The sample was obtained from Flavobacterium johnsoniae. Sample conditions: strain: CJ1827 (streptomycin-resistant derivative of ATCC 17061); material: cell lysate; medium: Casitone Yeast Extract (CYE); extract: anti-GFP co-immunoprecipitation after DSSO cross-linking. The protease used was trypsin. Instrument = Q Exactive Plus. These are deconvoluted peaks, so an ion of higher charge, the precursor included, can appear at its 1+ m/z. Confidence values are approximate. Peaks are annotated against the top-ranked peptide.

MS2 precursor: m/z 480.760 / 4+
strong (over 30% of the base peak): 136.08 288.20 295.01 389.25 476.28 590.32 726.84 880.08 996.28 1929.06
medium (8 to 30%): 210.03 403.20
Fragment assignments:
136.08 → imm Y
288.20 → y(2)
389.25 → y(3)
476.28 → y(4)
590.32 → y(5)
Candidate peptides:
* ESKLNAIKYPDANSTLR (confidence 90%)
Monoisotopic mass: 1919.0112 Da
Protein match: Dipeptidyl-peptidase (SAMN05444388_103407, A0A1M5LBB3)
Protein's organism: Flavobacterium johnsoniae
Residues whose order the peaks leave open: E1-A12, L16-R17